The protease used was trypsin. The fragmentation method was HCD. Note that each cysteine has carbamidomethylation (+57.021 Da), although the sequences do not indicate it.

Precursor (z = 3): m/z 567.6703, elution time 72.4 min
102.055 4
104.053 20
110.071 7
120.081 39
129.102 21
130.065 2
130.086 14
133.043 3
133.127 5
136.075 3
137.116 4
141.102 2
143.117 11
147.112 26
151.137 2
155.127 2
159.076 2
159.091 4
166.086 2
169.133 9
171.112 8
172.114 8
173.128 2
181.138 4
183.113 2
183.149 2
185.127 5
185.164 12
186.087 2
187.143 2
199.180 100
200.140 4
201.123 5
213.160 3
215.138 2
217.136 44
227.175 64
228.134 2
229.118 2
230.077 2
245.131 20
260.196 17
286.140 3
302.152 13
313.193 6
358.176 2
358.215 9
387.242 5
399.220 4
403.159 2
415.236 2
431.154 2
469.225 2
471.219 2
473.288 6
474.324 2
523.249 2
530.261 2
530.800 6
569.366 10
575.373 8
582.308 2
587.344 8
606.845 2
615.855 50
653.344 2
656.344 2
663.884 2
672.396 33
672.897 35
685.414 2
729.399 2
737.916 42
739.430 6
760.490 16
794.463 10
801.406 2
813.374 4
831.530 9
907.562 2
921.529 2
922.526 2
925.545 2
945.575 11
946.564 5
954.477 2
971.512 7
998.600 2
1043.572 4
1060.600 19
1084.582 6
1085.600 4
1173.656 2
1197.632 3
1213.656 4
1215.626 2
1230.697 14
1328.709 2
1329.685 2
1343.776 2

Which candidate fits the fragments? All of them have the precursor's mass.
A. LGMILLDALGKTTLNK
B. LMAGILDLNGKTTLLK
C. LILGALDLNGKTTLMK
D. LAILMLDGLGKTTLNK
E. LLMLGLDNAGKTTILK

E

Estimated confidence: near certain, 99%
Assigned peaks: 199.180 (a2) | 227.175 (b2) | 615.855 (y12 2+) | 217.136 (int(LM-CO)) | 737.916 (y14 2+) | 672.897 (y13 2+ isotope) | 672.396 (y13 2+) | 147.112 (y1) | 129.102 (y1-H2O) | 104.053 (imm(M)) | 245.131 (int(LM)) | 1060.600 (y10) | 260.196 (y2) | 760.490 (y7) | 130.086 (y1-NH3) | 1230.697 (y12) | 302.152 (int(MLG)) | 143.117 (int(LG-CO)) | 945.575 (y9) | 794.463 (y15 2+) | 831.530 (y8) | 358.215 (b3) | 575.373 (y5) | 171.112 (int(LG)) | 587.344 (y11 2+) | 473.288 (y9 2+) | 530.800 (y10 2+) | 201.123 (int(LD-CO)) | 1043.572 (y10-NH3) | 399.220 (int(LGLD)) | 286.140 (int(GLD)) | 1328.709 (b13) | 656.344 (b13-NH3 2+) | 1343.776 (y13) | 606.845 (y12-H2O 2+) | 186.087 (int(NA)) | 474.324 (y4) | 187.143 (y3 2+) | 230.077 (int(DN)) | 415.236 (int(LMLG)) | 663.884 (y13-NH3 2+) | 729.399 (y14-NH3 2+) | 229.118 (int(LD)) | 215.138 (int(TI))